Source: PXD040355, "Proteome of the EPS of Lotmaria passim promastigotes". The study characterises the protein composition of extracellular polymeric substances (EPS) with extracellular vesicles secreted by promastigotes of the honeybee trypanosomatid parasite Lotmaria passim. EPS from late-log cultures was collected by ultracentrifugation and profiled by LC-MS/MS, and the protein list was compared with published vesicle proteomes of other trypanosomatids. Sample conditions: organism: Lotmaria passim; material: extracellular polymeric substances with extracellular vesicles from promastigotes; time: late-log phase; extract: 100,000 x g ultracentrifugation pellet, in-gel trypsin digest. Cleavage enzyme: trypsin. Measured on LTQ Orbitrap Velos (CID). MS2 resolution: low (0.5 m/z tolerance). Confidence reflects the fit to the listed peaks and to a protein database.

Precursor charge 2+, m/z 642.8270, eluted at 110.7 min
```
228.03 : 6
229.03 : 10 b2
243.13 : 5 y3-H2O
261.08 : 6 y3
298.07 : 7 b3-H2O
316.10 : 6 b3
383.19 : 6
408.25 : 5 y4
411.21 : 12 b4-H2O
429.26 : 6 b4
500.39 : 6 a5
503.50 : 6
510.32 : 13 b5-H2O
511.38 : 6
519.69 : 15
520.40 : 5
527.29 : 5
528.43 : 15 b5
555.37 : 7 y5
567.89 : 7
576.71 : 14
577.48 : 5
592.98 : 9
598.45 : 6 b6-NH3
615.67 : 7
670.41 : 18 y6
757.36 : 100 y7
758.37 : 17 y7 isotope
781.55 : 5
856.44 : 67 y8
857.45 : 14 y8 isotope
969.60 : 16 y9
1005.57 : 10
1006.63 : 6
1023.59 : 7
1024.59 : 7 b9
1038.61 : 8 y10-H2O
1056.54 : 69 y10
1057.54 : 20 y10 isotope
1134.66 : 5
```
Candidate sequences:
1. VQ(+0.98)SLVSDFFGGK	strong, 90%
Monoisotopic mass: 1283.6398 Da
Explained intensity: 78%
Bond coverage: 8 of 11
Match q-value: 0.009
Measured neutral mass: 1283.639 Da
Order taken from the database: V1-Q2, G10-K12